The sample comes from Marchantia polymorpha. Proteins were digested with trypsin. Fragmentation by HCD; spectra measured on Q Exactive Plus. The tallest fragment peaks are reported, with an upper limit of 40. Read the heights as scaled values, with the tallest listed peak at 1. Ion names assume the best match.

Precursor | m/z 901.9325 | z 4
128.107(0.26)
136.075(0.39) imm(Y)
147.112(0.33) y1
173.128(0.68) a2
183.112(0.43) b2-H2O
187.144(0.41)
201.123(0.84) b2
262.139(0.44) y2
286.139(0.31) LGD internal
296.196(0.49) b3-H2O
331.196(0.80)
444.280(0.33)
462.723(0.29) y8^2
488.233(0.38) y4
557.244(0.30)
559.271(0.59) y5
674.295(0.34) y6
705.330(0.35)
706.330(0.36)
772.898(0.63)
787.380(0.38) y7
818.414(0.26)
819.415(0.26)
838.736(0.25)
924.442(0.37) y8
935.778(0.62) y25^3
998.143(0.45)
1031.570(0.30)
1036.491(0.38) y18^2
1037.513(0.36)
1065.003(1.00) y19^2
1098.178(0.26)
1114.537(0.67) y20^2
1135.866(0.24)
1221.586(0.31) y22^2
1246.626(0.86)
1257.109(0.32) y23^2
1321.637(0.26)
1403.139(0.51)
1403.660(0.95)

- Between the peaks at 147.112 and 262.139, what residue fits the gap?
  Gap 115.027: aspartate (D), residue mass 115.027.

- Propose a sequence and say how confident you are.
  VTLGDQSVYEADVVGYDEDKDVAVLHIDAPEDK (high, 99%)

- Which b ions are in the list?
  b2.